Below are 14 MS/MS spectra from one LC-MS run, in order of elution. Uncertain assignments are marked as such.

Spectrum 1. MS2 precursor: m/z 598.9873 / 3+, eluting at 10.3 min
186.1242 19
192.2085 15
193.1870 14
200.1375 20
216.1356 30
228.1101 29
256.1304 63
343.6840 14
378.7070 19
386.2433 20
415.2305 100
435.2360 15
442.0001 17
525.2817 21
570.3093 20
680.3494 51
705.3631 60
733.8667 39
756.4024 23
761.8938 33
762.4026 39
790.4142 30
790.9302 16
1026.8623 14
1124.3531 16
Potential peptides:
1) SKIGSTENLK(cam)HQPGGGK, probability 0.20
2) SKIGSTE(cam)NLKHQPGGGK, probability 0.15
Peaks accounted for under the best match:
186.1242 19 y2-H2O
192.2085 15 n/a
193.1870 14 n/a
200.1375 20 n/a
216.1356 30 b2
228.1101 29 n/a
256.1304 63 n/a
343.6840 14 n/a
378.7070 19 n/a
386.2433 20 b4
415.2305 100 y5
435.2360 15 n/a
442.0001 17 n/a
525.2817 21 n/a
570.3093 20 n/a
680.3494 51 y7
705.3631 60 y13++
733.8667 39 y14++
756.4024 23 n/a
761.8938 33 n/a
762.4026 39 n/a
790.4142 30 y15++
790.9302 16 n/a
1026.8623 14 n/a
1124.3531 16 n/a

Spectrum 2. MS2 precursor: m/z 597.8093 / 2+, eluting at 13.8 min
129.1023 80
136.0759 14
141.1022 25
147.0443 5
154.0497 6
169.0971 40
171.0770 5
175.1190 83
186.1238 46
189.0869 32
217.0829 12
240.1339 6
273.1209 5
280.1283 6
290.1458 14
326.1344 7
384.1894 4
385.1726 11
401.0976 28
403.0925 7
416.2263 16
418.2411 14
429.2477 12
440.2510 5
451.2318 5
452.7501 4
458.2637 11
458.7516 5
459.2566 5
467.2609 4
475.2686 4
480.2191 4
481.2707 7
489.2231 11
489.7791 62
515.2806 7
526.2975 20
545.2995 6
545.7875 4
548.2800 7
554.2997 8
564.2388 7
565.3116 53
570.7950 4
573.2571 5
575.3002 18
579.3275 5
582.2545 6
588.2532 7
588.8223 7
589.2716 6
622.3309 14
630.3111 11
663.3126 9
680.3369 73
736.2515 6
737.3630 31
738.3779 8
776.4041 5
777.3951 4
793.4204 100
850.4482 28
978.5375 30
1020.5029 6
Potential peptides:
1) SEK(cam)LDFKDR, probability 0.75
Peaks accounted for:
129.1023 80 n/a
136.0759 14 n/a
141.1022 25 n/a
147.0443 5 n/a
154.0497 6 n/a
169.0971 40 n/a
171.0770 5 n/a
175.1190 83 y1
186.1238 46 n/a
189.0869 32 a2
217.0829 12 b2
240.1339 6 n/a
273.1209 5 y2-NH3
280.1283 6 n/a
290.1458 14 y2
326.1344 7 n/a
384.1894 4 b3-H2O
385.1726 11 b3-NH3
401.0976 28 n/a
403.0925 7 n/a
416.2263 16 n/a
418.2411 14 y3
429.2477 12 n/a
440.2510 5 n/a
451.2318 5 n/a
452.7501 4 n/a
458.2637 11 n/a
458.7516 5 n/a
459.2566 5 n/a
467.2609 4 n/a
475.2686 4 n/a
480.2191 4 n/a
481.2707 7 n/a
489.2231 11 n/a
489.7791 62 y7++
515.2806 7 b4
526.2975 20 n/a
545.2995 6 n/a
545.7875 4 y8-NH3++
548.2800 7 y4-NH3
554.2997 8 y8++
564.2388 7 n/a
565.3116 53 y4
570.7950 4 n/a
573.2571 5 n/a
575.3002 18 n/a
579.3275 5 n/a
582.2545 6 n/a
588.2532 7 n/a
588.8223 7 n/a
589.2716 6 n/a
622.3309 14 n/a
630.3111 11 b5
663.3126 9 y5-NH3
680.3369 73 y5
736.2515 6 n/a
737.3630 31 n/a
738.3779 8 n/a
776.4041 5 y6-NH3
777.3951 4 n/a
793.4204 100 y6
850.4482 28 n/a
978.5375 30 y7
1020.5029 6 b8

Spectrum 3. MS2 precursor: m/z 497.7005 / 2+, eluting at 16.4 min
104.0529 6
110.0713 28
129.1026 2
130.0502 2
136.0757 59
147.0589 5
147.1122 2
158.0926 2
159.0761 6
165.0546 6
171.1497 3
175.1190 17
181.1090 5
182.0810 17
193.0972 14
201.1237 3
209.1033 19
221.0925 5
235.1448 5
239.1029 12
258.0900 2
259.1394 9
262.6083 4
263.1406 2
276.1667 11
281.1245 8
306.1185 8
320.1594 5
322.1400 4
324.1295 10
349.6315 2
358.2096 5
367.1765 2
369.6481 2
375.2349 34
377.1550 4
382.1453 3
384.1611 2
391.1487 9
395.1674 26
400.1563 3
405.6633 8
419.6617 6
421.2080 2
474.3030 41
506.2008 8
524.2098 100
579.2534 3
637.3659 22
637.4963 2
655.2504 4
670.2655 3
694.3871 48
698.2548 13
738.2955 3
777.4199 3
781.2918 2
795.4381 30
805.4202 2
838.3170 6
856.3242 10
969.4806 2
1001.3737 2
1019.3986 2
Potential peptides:
1) HADAEMTGY, probability 0.99
Peaks accounted for:
104.0529 6 M immonium
110.0713 28 H immonium
129.1026 2 n/a
130.0502 2 n/a
136.0757 59 Y immonium
147.0589 5 n/a
147.1122 2 n/a
158.0926 2 n/a
159.0761 6 internal-TG
165.0546 6 n/a
171.1497 3 n/a
175.1190 17 n/a
181.1090 5 a2
182.0810 17 y1
193.0972 14 n/a
201.1237 3 n/a
209.1033 19 b2
221.0925 5 y2-H2O
235.1448 5 n/a
239.1029 12 y2
258.0900 2 n/a
259.1394 9 n/a
262.6083 4 b5++
263.1406 2 n/a
276.1667 11 n/a
281.1245 8 n/a
306.1185 8 b3-H2O
320.1594 5 n/a
322.1400 4 y3-H2O
324.1295 10 b3
349.6315 2 n/a
358.2096 5 n/a
367.1765 2 n/a
369.6481 2 b7-H2O++
375.2349 34 n/a
377.1550 4 b4-H2O
382.1453 3 n/a
384.1611 2 n/a
391.1487 9 n/a
395.1674 26 b4
400.1563 3 n/a
405.6633 8 n/a
419.6617 6 n/a
421.2080 2 n/a
474.3030 41 n/a
506.2008 8 b5-H2O
524.2098 100 b5
579.2534 3 n/a
637.3659 22 n/a
637.4963 2 n/a
655.2504 4 b6
670.2655 3 n/a
694.3871 48 n/a
698.2548 13 n/a
738.2955 3 n/a
777.4199 3 n/a
781.2918 2 n/a
795.4381 30 n/a
805.4202 2 n/a
838.3170 6 n/a
856.3242 10 n/a
969.4806 2 n/a
1001.3737 2 n/a
1019.3986 2 n/a

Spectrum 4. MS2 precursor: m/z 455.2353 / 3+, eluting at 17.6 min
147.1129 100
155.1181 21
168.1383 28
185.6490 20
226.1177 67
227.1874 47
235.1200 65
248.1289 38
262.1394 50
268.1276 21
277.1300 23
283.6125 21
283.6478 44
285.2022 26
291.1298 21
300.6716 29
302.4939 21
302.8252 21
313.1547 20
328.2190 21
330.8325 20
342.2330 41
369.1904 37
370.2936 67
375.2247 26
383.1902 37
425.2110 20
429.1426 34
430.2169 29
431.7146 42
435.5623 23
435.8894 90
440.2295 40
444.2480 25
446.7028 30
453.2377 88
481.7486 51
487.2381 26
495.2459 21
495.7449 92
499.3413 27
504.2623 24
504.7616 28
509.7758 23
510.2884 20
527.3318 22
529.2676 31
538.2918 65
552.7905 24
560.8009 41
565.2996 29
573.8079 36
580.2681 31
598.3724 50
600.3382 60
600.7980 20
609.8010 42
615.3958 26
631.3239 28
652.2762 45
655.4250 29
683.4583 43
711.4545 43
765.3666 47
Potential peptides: no confident match

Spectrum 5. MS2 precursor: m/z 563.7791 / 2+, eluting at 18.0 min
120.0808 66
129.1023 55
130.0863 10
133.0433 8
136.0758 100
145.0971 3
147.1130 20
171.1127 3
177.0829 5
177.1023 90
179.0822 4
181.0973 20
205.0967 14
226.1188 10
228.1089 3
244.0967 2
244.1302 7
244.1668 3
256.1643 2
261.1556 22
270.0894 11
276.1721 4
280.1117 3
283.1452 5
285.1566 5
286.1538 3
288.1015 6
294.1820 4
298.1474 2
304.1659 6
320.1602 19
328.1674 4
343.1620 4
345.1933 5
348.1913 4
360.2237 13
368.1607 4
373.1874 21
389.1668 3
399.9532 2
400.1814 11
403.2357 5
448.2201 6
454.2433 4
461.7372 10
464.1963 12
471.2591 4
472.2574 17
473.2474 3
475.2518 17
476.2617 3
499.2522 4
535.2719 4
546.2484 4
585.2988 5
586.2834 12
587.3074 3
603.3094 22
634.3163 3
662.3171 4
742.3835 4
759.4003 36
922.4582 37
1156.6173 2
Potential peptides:
1) GFYK(fo)QDVNK, probability 0.90
Peaks accounted for:
120.0808 66 F immonium
129.1023 55 y1-H2O
130.0863 10 y1-NH3
133.0433 8 n/a
136.0758 100 Y immonium
145.0971 3 n/a
147.1130 20 y1
171.1127 3 n/a
177.0829 5 n/a
177.1023 90 a2
179.0822 4 n/a
181.0973 20 n/a
205.0967 14 b2
226.1188 10 n/a
228.1089 3 n/a
244.0967 2 n/a
244.1302 7 y2-NH3
244.1668 3 n/a
256.1643 2 n/a
261.1556 22 y2
270.0894 11 n/a
276.1721 4 n/a
280.1117 3 n/a
283.1452 5 n/a
285.1566 5 internal-K(fo)Q
286.1538 3 n/a
288.1015 6 n/a
294.1820 4 n/a
298.1474 2 n/a
304.1659 6 n/a
320.1602 19 internal-YK(fo)
328.1674 4 n/a
343.1620 4 internal-QDV
345.1933 5 n/a
348.1913 4 n/a
360.2237 13 y3
368.1607 4 b3
373.1874 21 n/a
389.1668 3 n/a
399.9532 2 n/a
400.1814 11 internal-K(fo)QD
403.2357 5 n/a
448.2201 6 internal-YK(fo)Q
454.2433 4 n/a
461.7372 10 y7++
464.1963 12 n/a
471.2591 4 n/a
472.2574 17 n/a
473.2474 3 n/a
475.2518 17 y4
476.2617 3 n/a
499.2522 4 internal-K(fo)QDV
535.2719 4 y8++
546.2484 4 n/a
585.2988 5 y5-H2O
586.2834 12 y5-NH3
587.3074 3 n/a
603.3094 22 y5
634.3163 3 n/a
662.3171 4 n/a
742.3835 4 n/a
759.4003 36 y6
922.4582 37 y7
1156.6173 2 n/a

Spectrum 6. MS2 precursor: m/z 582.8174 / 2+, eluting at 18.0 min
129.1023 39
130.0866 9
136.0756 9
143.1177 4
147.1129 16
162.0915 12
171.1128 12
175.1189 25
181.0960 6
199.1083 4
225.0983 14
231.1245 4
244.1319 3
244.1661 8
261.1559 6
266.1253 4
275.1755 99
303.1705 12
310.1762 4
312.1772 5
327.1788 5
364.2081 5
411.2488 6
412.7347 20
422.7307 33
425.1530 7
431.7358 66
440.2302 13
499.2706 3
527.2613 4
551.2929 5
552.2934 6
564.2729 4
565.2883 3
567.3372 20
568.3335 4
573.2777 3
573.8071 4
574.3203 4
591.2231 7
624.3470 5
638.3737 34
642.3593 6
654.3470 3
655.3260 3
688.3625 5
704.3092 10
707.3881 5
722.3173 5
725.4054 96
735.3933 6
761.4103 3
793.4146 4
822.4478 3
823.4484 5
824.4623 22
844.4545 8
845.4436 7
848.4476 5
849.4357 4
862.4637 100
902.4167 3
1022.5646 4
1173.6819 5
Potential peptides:
1) (+26)-YIHSAGVVHR, probability 0.80
Peaks accounted for:
129.1023 39 n/a
130.0866 9 n/a
136.0756 9 Y immonium
143.1177 4 n/a
147.1129 16 n/a
162.0915 12 a1
171.1128 12 n/a
175.1189 25 y1
181.0960 6 n/a
199.1083 4 n/a
225.0983 14 internal-HS
231.1245 4 n/a
244.1319 3 n/a
244.1661 8 n/a
261.1559 6 n/a
266.1253 4 n/a
275.1755 99 a2
303.1705 12 b2
310.1762 4 n/a
312.1772 5 y2
327.1788 5 n/a
364.2081 5 n/a
411.2488 6 y3
412.7347 20 n/a
422.7307 33 y8-H2O++
425.1530 7 n/a
431.7358 66 y8++
440.2302 13 b3
499.2706 3 n/a
527.2613 4 b4
551.2929 5 n/a
552.2934 6 n/a
564.2729 4 n/a
565.2883 3 n/a
567.3372 20 y5
568.3335 4 n/a
573.2777 3 n/a
573.8071 4 precursor-H2O++
574.3203 4 n/a
591.2231 7 n/a
624.3470 5 n/a
638.3737 34 y6
642.3593 6 n/a
654.3470 3 n/a
655.3260 3 b6
688.3625 5 n/a
704.3092 10 n/a
707.3881 5 y7-H2O
722.3173 5 n/a
725.4054 96 y7
735.3933 6 n/a
761.4103 3 n/a
793.4146 4 n/a
822.4478 3 n/a
823.4484 5 n/a
824.4623 22 n/a
844.4545 8 y8-H2O
845.4436 7 y8-NH3
848.4476 5 n/a
849.4357 4 n/a
862.4637 100 y8
902.4167 3 n/a
1022.5646 4 n/a
1173.6819 5 n/a

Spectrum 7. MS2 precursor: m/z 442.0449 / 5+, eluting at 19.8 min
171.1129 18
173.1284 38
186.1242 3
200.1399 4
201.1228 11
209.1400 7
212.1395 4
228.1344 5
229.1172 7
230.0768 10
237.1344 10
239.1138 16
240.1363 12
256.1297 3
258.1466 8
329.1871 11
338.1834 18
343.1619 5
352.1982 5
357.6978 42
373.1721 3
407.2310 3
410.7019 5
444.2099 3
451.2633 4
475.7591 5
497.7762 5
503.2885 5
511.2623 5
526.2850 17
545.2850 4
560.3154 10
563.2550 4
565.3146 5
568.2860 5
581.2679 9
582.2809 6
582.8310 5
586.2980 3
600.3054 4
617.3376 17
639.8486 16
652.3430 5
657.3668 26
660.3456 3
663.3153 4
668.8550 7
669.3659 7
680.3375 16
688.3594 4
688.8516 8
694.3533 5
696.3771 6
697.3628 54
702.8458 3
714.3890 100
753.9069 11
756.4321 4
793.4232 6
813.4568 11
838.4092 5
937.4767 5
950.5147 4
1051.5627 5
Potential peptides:
1) VQSKIGSLDNITHVPGGGNK(cam)K, probability 0.65
2) VQSKIGSLDNITHVPGGGNKK(cam), probability 0.05
Peaks accounted for under the best match:
171.1129 18 internal-IG
173.1284 38 internal-SL-CO
186.1242 3 n/a
200.1399 4 a2
201.1228 11 internal-SL
209.1400 7 internal-HV-CO
212.1395 4 n/a
228.1344 5 b2
229.1172 7 internal-LD
230.0768 10 internal-DN
237.1344 10 internal-HV
239.1138 16 internal-TH
240.1363 12 internal-IGS-H2O
256.1297 3 n/a
258.1466 8 internal-IGS
329.1871 11 n/a
338.1834 18 internal-THV
343.1619 5 internal-LDN
352.1982 5 internal-ITH
357.6978 42 y7++
373.1721 3 internal-GSLD
407.2310 3 y8++
410.7019 5 n/a
444.2099 3 internal-DNIT
451.2633 4 internal-ITHV
475.7591 5 y9++
497.7762 5 n/a
503.2885 5 y4
511.2623 5 n/a
526.2850 17 y10++
545.2850 4 n/a
560.3154 10 y5
563.2550 4 n/a
565.3146 5 n/a
568.2860 5 internal-PGGGNK(cam)
581.2679 9 n/a
582.2809 6 n/a
582.8310 5 y11++
586.2980 3 n/a
600.3054 4 y6-NH3
617.3376 17 y6
639.8486 16 y12++
652.3430 5 n/a
657.3668 26 n/a
660.3456 3 n/a
663.3153 4 n/a
668.8550 7 n/a
669.3659 7 n/a
680.3375 16 n/a
688.3594 4 n/a
688.8516 8 n/a
694.3533 5 n/a
696.3771 6 n/a
697.3628 54 n/a
702.8458 3 n/a
714.3890 100 y7
753.9069 11 y14++
756.4321 4 n/a
793.4232 6 n/a
813.4568 11 y8
838.4092 5 n/a
937.4767 5 n/a
950.5147 4 y9
1051.5627 5 y10

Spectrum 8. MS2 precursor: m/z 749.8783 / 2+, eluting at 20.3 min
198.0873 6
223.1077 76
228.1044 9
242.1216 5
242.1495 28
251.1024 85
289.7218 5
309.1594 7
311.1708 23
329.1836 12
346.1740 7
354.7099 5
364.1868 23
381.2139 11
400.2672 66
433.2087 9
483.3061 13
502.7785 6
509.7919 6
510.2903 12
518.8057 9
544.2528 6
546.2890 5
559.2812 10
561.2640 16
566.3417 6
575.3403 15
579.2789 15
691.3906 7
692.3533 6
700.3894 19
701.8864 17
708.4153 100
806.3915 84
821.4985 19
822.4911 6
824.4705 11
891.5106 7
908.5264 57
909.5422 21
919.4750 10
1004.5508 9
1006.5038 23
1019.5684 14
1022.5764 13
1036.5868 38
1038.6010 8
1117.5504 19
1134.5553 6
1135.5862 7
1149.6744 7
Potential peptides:
1) SYIQSLPQT(ph)PRK isolated at M+1, probability 0.99
Peaks accounted for:
198.0873 6 n/a
223.1077 76 a2
228.1044 9 n/a
242.1216 5 n/a
242.1495 28 internal-IQ
251.1024 85 b2
289.7218 5 n/a
309.1594 7 n/a
311.1708 23 internal-IQS-H2O
329.1836 12 internal-IQS
346.1740 7 b3-H2O
354.7099 5 y6-H3PO4++
364.1868 23 b3
381.2139 11 n/a
400.2672 66 y3
433.2087 9 n/a
483.3061 13 y4-H3PO4
502.7785 6 n/a
509.7919 6 n/a
510.2903 12 n/a
518.8057 9 y9-H3PO4++
544.2528 6 n/a
546.2890 5 n/a
559.2812 10 y9-NH3++
561.2640 16 b5-H2O
566.3417 6 n/a
575.3403 15 y10-H3PO4++
579.2789 15 b5
691.3906 7 n/a
692.3533 6 b6
700.3894 19 precursor-H3PO4++
701.8864 17 n/a
708.4153 100 y6-H3PO4
806.3915 84 y6
821.4985 19 y7-H3PO4
822.4911 6 n/a
824.4705 11 n/a
891.5106 7 n/a
908.5264 57 y8-H3PO4
909.5422 21 n/a
919.4750 10 y7
1004.5508 9 n/a
1006.5038 23 y8
1019.5684 14 n/a
1022.5764 13 n/a
1036.5868 38 y9-H3PO4
1038.6010 8 n/a
1117.5504 19 y9-NH3
1134.5553 6 y9
1135.5862 7 n/a
1149.6744 7 y10-H3PO4

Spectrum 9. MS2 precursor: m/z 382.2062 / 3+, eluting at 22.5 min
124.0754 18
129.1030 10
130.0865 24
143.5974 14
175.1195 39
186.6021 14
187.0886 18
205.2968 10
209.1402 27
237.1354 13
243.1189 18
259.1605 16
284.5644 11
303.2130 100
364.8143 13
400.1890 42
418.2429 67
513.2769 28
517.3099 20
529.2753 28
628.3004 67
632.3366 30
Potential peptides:
1) (+26)-MLELDVDKR, probability 0.90
Peaks accounted for:
124.0754 18 n/a
129.1030 10 n/a
130.0865 24 n/a
143.5974 14 y2-NH3++
175.1195 39 y1
186.6021 14 n/a
187.0886 18 n/a
205.2968 10 n/a
209.1402 27 n/a
237.1354 13 n/a
243.1189 18 n/a
259.1605 16 y4++
284.5644 11 n/a
303.2130 100 y2
364.8143 13 n/a
400.1890 42 b3
418.2429 67 y3
513.2769 28 b4
517.3099 20 y4
529.2753 28 n/a
628.3004 67 b5
632.3366 30 y5

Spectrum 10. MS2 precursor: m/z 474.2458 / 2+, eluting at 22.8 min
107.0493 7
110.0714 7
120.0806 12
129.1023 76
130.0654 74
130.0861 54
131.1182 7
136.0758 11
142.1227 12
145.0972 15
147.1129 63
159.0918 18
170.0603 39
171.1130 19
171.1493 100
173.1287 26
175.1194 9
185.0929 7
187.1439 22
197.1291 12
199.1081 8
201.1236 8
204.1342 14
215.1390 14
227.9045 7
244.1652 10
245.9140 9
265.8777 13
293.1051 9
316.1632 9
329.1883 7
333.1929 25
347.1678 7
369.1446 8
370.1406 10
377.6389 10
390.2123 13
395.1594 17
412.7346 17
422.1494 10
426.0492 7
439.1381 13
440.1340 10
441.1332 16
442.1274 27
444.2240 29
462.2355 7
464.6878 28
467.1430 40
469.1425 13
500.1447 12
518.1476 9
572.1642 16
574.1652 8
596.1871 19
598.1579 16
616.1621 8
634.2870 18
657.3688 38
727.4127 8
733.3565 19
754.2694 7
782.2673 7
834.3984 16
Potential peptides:
1) LTVD(cam)EWK, probability 0.75
Peaks accounted for:
107.0493 7 n/a
110.0714 7 n/a
120.0806 12 n/a
129.1023 76 y1-H2O
130.0654 74 n/a
130.0861 54 y1-NH3
131.1182 7 n/a
136.0758 11 n/a
142.1227 12 n/a
145.0972 15 n/a
147.1129 63 y1
159.0918 18 W immonium
170.0603 39 n/a
171.1130 19 n/a
171.1493 100 n/a
173.1287 26 n/a
175.1194 9 n/a
185.0929 7 n/a
187.1439 22 a2
197.1291 12 b2-H2O
199.1081 8 n/a
201.1236 8 n/a
204.1342 14 n/a
215.1390 14 b2
227.9045 7 n/a
244.1652 10 n/a
245.9140 9 n/a
265.8777 13 n/a
293.1051 9 n/a
316.1632 9 y2-NH3
329.1883 7 n/a
333.1929 25 y2
347.1678 7 n/a
369.1446 8 n/a
370.1406 10 n/a
377.6389 10 n/a
390.2123 13 n/a
395.1594 17 n/a
412.7346 17 n/a
422.1494 10 n/a
426.0492 7 n/a
439.1381 13 n/a
440.1340 10 n/a
441.1332 16 n/a
442.1274 27 n/a
444.2240 29 y3-H2O
462.2355 7 y3
464.6878 28 n/a
467.1430 40 n/a
469.1425 13 n/a
500.1447 12 n/a
518.1476 9 n/a
572.1642 16 n/a
574.1652 8 n/a
596.1871 19 n/a
598.1579 16 n/a
616.1621 8 n/a
634.2870 18 y4
657.3688 38 n/a
727.4127 8 n/a
733.3565 19 y5
754.2694 7 n/a
782.2673 7 n/a
834.3984 16 y6

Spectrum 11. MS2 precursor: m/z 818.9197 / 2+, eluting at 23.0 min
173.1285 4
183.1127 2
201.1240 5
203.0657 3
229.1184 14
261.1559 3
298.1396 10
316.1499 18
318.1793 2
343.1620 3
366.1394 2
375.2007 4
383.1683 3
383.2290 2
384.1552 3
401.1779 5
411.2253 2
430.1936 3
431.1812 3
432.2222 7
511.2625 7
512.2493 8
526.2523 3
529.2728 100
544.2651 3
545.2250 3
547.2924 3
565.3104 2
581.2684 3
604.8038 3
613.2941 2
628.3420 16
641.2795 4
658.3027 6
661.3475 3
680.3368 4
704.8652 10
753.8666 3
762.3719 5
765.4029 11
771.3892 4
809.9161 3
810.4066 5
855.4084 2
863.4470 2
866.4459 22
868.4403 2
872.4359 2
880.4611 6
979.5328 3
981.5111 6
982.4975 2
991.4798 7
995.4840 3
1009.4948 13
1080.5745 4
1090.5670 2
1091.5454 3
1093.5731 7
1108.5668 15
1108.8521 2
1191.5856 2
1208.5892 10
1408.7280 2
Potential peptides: not identified

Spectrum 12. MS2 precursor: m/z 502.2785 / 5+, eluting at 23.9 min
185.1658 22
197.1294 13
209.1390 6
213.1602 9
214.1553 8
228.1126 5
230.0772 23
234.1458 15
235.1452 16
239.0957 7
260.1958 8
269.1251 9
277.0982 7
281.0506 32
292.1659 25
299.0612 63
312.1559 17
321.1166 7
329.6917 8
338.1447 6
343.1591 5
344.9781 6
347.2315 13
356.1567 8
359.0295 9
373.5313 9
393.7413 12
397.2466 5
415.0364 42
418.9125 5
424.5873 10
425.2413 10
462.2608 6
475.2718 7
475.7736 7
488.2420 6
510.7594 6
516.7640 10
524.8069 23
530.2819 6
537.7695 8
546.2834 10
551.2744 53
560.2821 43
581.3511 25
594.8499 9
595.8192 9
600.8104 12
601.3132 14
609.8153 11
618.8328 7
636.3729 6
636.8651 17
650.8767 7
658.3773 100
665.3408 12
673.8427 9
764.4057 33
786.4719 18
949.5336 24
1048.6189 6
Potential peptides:
1) DNIKH(cam)VPGGGSVQIVYKPVDLSK, probability 0.40
2) DNIK(cam)HVPGGGSVQIVYKPVDLSK, probability 0.30
Peaks accounted for under the best match:
185.1658 22 internal-IV-CO
197.1294 13 internal-VP
209.1390 6 n/a
213.1602 9 internal-IV
214.1553 8 n/a
228.1126 5 n/a
230.0772 23 b2
234.1458 15 y2
235.1452 16 n/a
239.0957 7 n/a
260.1958 8 n/a
269.1251 9 internal-PGGG
277.0982 7 n/a
281.0506 32 n/a
292.1659 25 internal-YK
299.0612 63 n/a
312.1559 17 internal-PVD
321.1166 7 n/a
329.6917 8 y6++
338.1447 6 n/a
343.1591 5 b3
344.9781 6 n/a
347.2315 13 y3
356.1567 8 internal-PGGGS
359.0295 9 n/a
373.5313 9 n/a
393.7413 12 y7++
397.2466 5 n/a
415.0364 42 n/a
418.9125 5 n/a
424.5873 10 n/a
425.2413 10 internal-PVDL
462.2608 6 y4
475.2718 7 y8++
475.7736 7 y8++ iso1
488.2420 6 n/a
510.7594 6 n/a
516.7640 10 b10++
524.8069 23 y9++
530.2819 6 n/a
537.7695 8 n/a
546.2834 10 n/a
551.2744 53 b11-H2O++
560.2821 43 b11++
581.3511 25 y10++
594.8499 9 n/a
595.8192 9 n/a
600.8104 12 b12-H2O++
601.3132 14 b12-H2O++ iso1
609.8153 11 b12++
618.8328 7 n/a
636.3729 6 y11-H2O++
636.8651 17 y11-NH3++
650.8767 7 n/a
658.3773 100 y6
665.3408 12 b5
673.8427 9 b13++
764.4057 33 b6
786.4719 18 y7
949.5336 24 y8
1048.6189 6 y9

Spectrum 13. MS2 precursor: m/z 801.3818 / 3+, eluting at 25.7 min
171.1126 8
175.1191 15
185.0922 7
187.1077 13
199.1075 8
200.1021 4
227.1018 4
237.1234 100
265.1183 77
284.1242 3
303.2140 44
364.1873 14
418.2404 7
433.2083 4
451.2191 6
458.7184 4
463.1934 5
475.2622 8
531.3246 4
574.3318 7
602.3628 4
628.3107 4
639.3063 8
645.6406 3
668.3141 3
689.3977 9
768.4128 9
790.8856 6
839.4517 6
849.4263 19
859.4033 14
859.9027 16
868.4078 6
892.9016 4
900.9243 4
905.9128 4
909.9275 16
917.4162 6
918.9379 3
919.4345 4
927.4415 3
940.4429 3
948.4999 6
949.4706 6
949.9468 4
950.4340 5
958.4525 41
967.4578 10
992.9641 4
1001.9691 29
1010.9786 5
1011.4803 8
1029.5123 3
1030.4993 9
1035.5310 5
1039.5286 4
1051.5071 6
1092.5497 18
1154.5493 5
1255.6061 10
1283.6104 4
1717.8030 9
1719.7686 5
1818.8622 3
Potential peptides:
1) REAGIGDTPSLEDEAAGHVTQAR with a sodium ion in place of a proton (+21.982 Da); the site is not settled, probability 0.40
Peaks accounted for:
171.1126 8 n/a
175.1191 15 y1
185.0922 7 n/a
187.1077 13 n/a
199.1075 8 n/a
200.1021 4 n/a
227.1018 4 n/a
237.1234 100 n/a
265.1183 77 n/a
284.1242 3 n/a
303.2140 44 n/a
364.1873 14 n/a
418.2404 7 n/a
433.2083 4 n/a
451.2191 6 n/a
458.7184 4 n/a
463.1934 5 n/a
475.2622 8 y4
531.3246 4 n/a
574.3318 7 y5
602.3628 4 n/a
628.3107 4 n/a
639.3063 8 n/a
645.6406 3 n/a
668.3141 3 n/a
689.3977 9 n/a
768.4128 9 y7
790.8856 6 y15++
839.4517 6 y8
849.4263 19 n/a
859.4033 14 n/a
859.9027 16 n/a
868.4078 6 n/a
892.9016 4 n/a
900.9243 4 y17-H2O++
905.9128 4 b18-H2O++
909.9275 16 y17++
917.4162 6 n/a
918.9379 3 n/a
919.4345 4 b9
927.4415 3 n/a
940.4429 3 n/a
948.4999 6 n/a
949.4706 6 n/a
949.9468 4 n/a
950.4340 5 n/a
958.4525 41 n/a
967.4578 10 n/a
992.9641 4 n/a
1001.9691 29 n/a
1010.9786 5 n/a
1011.4803 8 n/a
1029.5123 3 n/a
1030.4993 9 n/a
1035.5310 5 n/a
1039.5286 4 y10
1051.5071 6 n/a
1092.5497 18 n/a
1154.5493 5 y11
1255.6061 10 n/a
1283.6104 4 y12
1717.8030 9 n/a
1719.7686 5 n/a
1818.8622 3 n/a

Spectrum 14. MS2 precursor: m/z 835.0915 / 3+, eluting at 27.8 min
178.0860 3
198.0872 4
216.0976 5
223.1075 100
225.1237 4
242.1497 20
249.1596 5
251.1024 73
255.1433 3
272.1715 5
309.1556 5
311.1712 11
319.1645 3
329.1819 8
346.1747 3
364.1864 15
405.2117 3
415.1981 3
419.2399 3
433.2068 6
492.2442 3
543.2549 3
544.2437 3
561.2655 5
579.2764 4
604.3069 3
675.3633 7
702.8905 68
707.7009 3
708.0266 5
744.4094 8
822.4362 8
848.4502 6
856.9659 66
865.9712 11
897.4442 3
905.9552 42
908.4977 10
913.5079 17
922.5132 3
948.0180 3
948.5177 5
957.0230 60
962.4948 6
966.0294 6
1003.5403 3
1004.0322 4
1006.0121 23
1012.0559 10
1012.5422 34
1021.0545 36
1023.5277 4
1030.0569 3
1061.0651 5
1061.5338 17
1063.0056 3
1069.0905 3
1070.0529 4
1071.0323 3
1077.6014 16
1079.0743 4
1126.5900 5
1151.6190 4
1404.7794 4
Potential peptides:
1) SYIQSLPQT(ph)PRKDFTQLFPR isolated at M+1, probability 0.99
Peaks accounted for:
178.0860 3 n/a
198.0872 4 internal-QS-H2O
216.0976 5 internal-QS
223.1075 100 a2
225.1237 4 n/a
242.1497 20 internal-IQ
249.1596 5 n/a
251.1024 73 b2
255.1433 3 y2-NH3
272.1715 5 y2
309.1556 5 n/a
311.1712 11 internal-IQS-H2O
319.1645 3 n/a
329.1819 8 internal-IQS
346.1747 3 b3-H2O
364.1864 15 b3
405.2117 3 internal-YIQ
415.1981 3 n/a
419.2399 3 y3
433.2068 6 n/a
492.2442 3 b4
543.2549 3 n/a
544.2437 3 n/a
561.2655 5 b5-H2O
579.2764 4 b5
604.3069 3 n/a
675.3633 7 n/a
702.8905 68 y11++
707.7009 3 n/a
708.0266 5 n/a
744.4094 8 y6-NH3
822.4362 8 b14-H3PO4++
848.4502 6 n/a
856.9659 66 y14-H3PO4++
865.9712 11 n/a
897.4442 3 y14-NH3++
905.9552 42 y14++
908.4977 10 y7
913.5079 17 y15-H3PO4++
922.5132 3 n/a
948.0180 3 n/a
948.5177 5 n/a
957.0230 60 y16-H3PO4++
962.4948 6 y15++
966.0294 6 n/a
1003.5403 3 n/a
1004.0322 4 n/a
1006.0121 23 y16++
1012.0559 10 n/a
1012.5422 34 n/a
1021.0545 36 y17-H3PO4++
1023.5277 4 y8
1030.0569 3 n/a
1061.0651 5 n/a
1061.5338 17 y17-NH3++
1063.0056 3 n/a
1069.0905 3 n/a
1070.0529 4 n/a
1071.0323 3 n/a
1077.6014 16 y18-H3PO4++
1079.0743 4 n/a
1126.5900 5 y18++
1151.6190 4 y9
1404.7794 4 y11

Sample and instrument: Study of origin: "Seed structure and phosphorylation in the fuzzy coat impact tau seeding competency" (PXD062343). Sample from Homo sapiens. In vitro kinase reaction (2.5 h, 30 °C); SDS-PAGE band excised, reduced, alkylated, in-gel trypsin digest; nano C18 LC (30 min gradient) on Orbitrap Exploris 480, DDA with HCD; phosphosite search with Proteome Discoverer. Sample conditions: treatment: SAPK4 (MAPK13) kinase. The digesting enzyme was trypsin. Setup: Orbitrap Exploris 480, HCD.